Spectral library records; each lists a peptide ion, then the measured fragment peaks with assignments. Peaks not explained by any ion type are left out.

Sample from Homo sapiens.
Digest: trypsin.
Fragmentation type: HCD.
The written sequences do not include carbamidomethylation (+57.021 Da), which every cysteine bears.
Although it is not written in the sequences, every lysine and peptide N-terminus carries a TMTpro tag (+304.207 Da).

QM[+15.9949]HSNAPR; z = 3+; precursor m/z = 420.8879
764.378 [30][y7-64]  681.341 [23][y6]  580.308 [12][b2]
544.282 [100][y5]  516.309 [34][b2-64]  457.250 [42][y4]
433.272 [58][b1]  405.278 [16][a1]  399.553 [57][prec-64^3]
343.209 [14][y3]  341.175 [11][y6^2]  305.214 [17][whole tag]
272.171 [32][y2]  255.145 [37][y2-17]  202.082 [12][int(SN)]
175.119 [65][y1]  158.092 [23][y1-17]
Assignment confidence: very strong

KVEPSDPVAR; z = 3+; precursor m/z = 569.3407
969.496 [3][y9]  870.429 [3][y8]  741.386 [11][y7]
632.872 [39][b6^2]  483.316 [9][b3^2]  442.276 [100][y4]
425.249 [5][y4-17]  305.213 [3][whole tag]  246.155 [3][y2]
229.129 [5][y2-17]  197.128 [5][int(PV)]  175.119 [17][y1]
169.133 [9][int(PV-28)]  158.092 [5][y1-17]
Assignment confidence: very strong

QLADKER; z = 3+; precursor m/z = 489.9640
922.520 [14][y5]  732.420 [33][b4]  647.385 [14][b6^2]
546.355 [17][b2]  433.271 [38][b1]  368.735 [36][y3^2]
305.213 [42][whole tag]  175.119 [100][y1]  158.092 [18][y1-17]
Assignment confidence: strong

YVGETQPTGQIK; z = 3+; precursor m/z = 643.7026
982.513 [43][b6]  964.502 [13][b6-18]  954.519 [12][a6]
947.582 [30][y6]  854.455 [26][b5]  850.529 [12][y5]
836.444 [17][b5-18]  753.408 [67][b4]  749.482 [33][y4]
725.413 [15][a4]  692.460 [10][y3]  624.365 [33][b3]
567.344 [45][b2]  564.402 [53][y2]  474.295 [17][y6^2]
468.276 [57][b1]  451.318 [100][y1]  440.282 [17][a1]
384.187 [19][int(QPTG)]  305.213 [12][whole tag]  230.113 [10][int(TQ)]
199.107 [14][int(PT)]  187.071 [10][int(GE)]  186.087 [10][int(GQ)]
181.097 [8][int(PT-18)]  171.112 [21][int(PT-28)]  136.075 [18][imm Y]
Assignment confidence: very strong

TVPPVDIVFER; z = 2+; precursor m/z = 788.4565
1170.651 [21][y10]  1071.578 [98][y9]  1054.555 [13][y9-17]
974.528 [11][y8]  913.530 [23][b6]  663.380 [100][y5]
621.358 [16][int(PPVDIV)]  522.290 [21][int(PPVDI)]  505.329 [67][b2]
487.319 [9][b2-18]  477.334 [12][a2]  434.202 [10][y3-17]
409.207 [63][int(PPVD)]  406.261 [50][b1]  378.266 [10][a1]
312.155 [22][int(PVD)]  305.213 [31][whole tag]  294.180 [11][int(VPP)]
277.118 [9][int(FE)]  197.128 [9][int(VP)]  175.119 [57][y1]
169.133 [17][int(VP-28)]  120.080 [36][imm F]
Assignment confidence: very strong